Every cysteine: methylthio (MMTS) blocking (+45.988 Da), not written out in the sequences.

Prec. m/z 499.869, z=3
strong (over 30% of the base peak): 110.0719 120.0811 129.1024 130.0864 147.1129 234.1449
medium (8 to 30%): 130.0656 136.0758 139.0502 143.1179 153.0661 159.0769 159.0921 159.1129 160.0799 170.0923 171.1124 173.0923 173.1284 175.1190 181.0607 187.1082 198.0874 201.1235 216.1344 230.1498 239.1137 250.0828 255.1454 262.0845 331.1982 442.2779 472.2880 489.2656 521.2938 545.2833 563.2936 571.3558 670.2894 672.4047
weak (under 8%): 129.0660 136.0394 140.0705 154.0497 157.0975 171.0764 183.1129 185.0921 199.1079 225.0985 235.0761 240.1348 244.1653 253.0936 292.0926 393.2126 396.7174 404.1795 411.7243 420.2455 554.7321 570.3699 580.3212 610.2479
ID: NM[+15.9949]QWDHCTSVSK
Reliability: 99%
Formula: C60H92N18O21S3
Share of listed intensity explained: 40%
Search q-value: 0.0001
Protein match: Serine-protein kinase ATM (ATM, Q13315)
Location: 2106-2117
Observed mass: 1496.585 Da
Fragment ions:
129.1024 → y1-H2O
110.0719 → immonium H
147.1129 → y1
234.1449 → y2
130.0864 → y1-NH3
216.1344 → y2-H2O
670.2894 → y6
159.0921 → immonium W
521.2938 → y5
198.0874 → b2-CH4SO
262.0845 → b2
610.2479 → y10-NH3++
404.1795 → y7++
420.2455 → y4
554.7321 → y9++

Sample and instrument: Sample from Homo sapiens. Conditions of this sample: strain: MV4-11; material: nuclear extract of leukemia cells; treatment: anti-BRD4 pull-down; extract: BRD4 immunopurification, on-bead digest. The protease used was trypsin. Fragmentation by HCD; spectra measured on Q Exactive.